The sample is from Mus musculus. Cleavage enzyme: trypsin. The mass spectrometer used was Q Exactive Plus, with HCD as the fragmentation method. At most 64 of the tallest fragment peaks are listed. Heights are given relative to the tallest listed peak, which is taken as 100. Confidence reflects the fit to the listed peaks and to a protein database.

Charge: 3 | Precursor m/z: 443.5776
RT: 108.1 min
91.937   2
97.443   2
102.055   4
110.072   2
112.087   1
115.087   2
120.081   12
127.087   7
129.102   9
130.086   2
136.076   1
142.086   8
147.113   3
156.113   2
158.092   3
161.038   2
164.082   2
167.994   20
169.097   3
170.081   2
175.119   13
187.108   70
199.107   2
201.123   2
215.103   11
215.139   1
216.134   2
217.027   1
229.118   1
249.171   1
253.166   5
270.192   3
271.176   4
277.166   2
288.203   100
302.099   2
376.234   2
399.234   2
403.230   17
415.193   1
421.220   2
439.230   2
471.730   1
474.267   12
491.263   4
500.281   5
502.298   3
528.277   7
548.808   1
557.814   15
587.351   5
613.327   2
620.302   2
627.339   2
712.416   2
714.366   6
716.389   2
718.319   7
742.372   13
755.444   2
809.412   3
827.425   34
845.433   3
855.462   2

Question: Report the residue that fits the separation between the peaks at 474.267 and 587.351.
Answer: The spacing comes out at 113.084. That corresponds to leucine or isoleucine (L/I), residue mass 113.084.

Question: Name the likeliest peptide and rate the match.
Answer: DVLREELADLR
ID confidence: 99%

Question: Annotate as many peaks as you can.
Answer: 102.055 is imm E, 112.087 is imm R-NH3, 158.092 is y1-NH3, 175.119 is y1, 187.108 is a2, 201.123 is internal DL-CO, 215.103 is b2, 229.118 is internal DL, 270.192 is y2-H2O, 271.176 is y2-NH3, 288.203 is y2, 399.234 is internal LRE, 403.230 is y3, 415.193 is internal REE, 474.267 is y4, 528.277 is internal LREE, 548.808 is y9-H2O²⁺, 557.814 is y9²⁺, 587.351 is y5, 613.327 is b5, 716.389 is y6, 742.372 is b6, 827.425 is y7-H2O, 845.433 is y7, 855.462 is b7

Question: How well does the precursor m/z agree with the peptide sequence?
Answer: m/z (calc) = 443.5771; error = +1.0 ppm.

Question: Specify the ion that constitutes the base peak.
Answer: That peak, m/z 288.203, is y2: the last 2 residues (LR), charge 1+.

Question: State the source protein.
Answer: Leucine-rich repeat flightless-interacting protein 2 (Lrrfip2, A0A668KLE1), residues 506 to 516.